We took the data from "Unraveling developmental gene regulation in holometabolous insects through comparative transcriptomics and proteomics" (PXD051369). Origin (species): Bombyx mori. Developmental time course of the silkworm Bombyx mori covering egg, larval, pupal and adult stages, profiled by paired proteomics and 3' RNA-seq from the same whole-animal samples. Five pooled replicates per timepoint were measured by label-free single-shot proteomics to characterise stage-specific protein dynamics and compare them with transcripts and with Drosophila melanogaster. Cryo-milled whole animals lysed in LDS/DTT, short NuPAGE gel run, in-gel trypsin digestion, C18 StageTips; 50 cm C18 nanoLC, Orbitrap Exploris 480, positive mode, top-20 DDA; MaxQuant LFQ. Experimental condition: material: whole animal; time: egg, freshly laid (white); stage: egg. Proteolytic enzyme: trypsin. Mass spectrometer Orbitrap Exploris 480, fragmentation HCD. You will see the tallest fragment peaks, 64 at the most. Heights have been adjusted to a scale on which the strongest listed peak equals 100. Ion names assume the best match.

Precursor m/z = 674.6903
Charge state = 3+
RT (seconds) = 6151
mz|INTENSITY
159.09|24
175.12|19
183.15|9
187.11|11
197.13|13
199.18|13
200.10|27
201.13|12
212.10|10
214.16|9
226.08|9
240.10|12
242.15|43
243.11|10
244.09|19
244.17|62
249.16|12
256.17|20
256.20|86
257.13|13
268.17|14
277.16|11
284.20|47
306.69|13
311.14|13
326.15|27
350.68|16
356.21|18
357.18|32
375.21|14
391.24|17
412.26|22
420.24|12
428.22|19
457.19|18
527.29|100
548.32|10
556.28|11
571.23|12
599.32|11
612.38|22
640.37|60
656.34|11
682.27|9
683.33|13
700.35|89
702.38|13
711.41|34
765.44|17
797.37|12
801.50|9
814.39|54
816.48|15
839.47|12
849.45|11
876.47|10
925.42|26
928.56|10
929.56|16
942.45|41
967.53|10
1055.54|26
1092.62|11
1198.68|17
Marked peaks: 244.17 -> y2 +PK | 375.21 -> y3 +M | 700.35 -> y6 +PNN | 350.68 -> y6²⁺ | 814.39 -> y7 +N | 942.45 -> y8 +Q | 1055.54 -> y9 +L | 284.20 -> b2 +[Carbamidomethyl]-IL | 412.26 -> b3 +Q | 527.29 -> b4 +D | 640.37 -> b5 +I | 711.41 -> b6 +A | 839.47 -> b7 +Q | 967.53 -> b8 +Q | 797.37 -> y7-NH3 | 925.42 -> y8-NH3 | 256.20 -> a2 | 612.38 -> a5 | 200.10 -> AQ internal | 212.10 -> NP internal | 214.16 -> LQ-CO internal | 242.15 -> LQ internal | 243.11 -> QN internal | 244.09 -> QD internal | 257.13 -> QQ internal | 326.15 -> NPN internal | 357.18 -> LQD internal | 428.22 -> QDIA internal | 457.19 -> PNNM internal
Peptide call: [Carbamidomethyl]-ILQDIAQQLQNPNNMPK (likely)